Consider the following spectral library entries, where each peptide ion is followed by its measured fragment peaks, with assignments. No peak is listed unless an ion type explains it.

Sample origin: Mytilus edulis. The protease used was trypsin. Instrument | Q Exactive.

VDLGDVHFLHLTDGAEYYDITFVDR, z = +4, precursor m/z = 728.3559
249.123	10	internal-TF
389.216	26	y3
500.233	7	b5
536.283	49	y4
637.331	100	y5
750.411	32	y6
760.381	13	b14^2
795.902	11	b15^2
847.421	25	y7-H2O
860.424	13	b16^2
860.920	24	b16^2 13C
865.448	44	y7
996.513	11	b9
1028.498	8	y8
1029.504	8	y8 13C
1081.002	8	b19^2
1133.590	8	b10
Match confidence: 99%

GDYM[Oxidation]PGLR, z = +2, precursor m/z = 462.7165
70.065	19	immonium P
86.097	16	immonium L/I
136.075	87	immonium Y
145.061	4	a2
155.081	4	internal-PG
158.092	4	y1-NH3
173.055	4	b2
175.119	19	y1
311.104	4	internal-YM[Oxidation]
336.118	13	b3
345.226	5	y3
425.249	11	y4-NH3
430.716	10	precursor-CH4SO^2
442.276	100	y4
525.313	11	y5-CH4SO
589.309	11	y5
688.377	8	y6-CH4SO
Match confidence: 99%

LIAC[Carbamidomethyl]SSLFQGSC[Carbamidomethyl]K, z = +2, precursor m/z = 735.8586
120.080	18	immonium F
129.102	24	y1-H2O
130.086	9	y1-NH3
133.043	11	immonium C(cam)
147.112	8	y1
199.180	100	a2
201.123	4	internal-SL
204.079	7	internal-AC[Carbamidomethyl]-CO
227.174	48	b2
232.074	15	internal-AC[Carbamidomethyl]
298.212	10	b3
307.143	12	y2
394.175	4	y3
451.197	30	y4
561.241	9	y5-H2O
562.224	16	y5-NH3
579.254	19	y5
726.321	42	y6
839.406	18	y7
926.437	22	y8
995.456	3	y9-H2O
1013.466	48	y9
1173.497	27	y10
1226.516	3	y11-H2O
1244.538	75	y11
Match confidence: 99%

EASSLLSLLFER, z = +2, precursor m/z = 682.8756
102.055	10	a1
120.080	10	immonium F
173.091	24	a2
173.128	5	internal-SL-CO
175.118	23	y1
183.076	16	b2-H2O
201.086	14	b2
201.122	9	internal-SL
270.107	10	b3-H2O
287.134	5	y2-NH3
296.194	6	internal-SLL-H2O
304.160	6	y2
314.205	9	internal-SLL
357.139	15	b4-H2O
434.201	11	y3-NH3
451.227	20	y3
470.218	9	b5-H2O
564.311	23	y4
677.394	22	y5
764.426	100	y6
877.510	94	y7
990.594	25	y8
1077.625	22	y9
1164.658	27	y10
Match confidence: 99%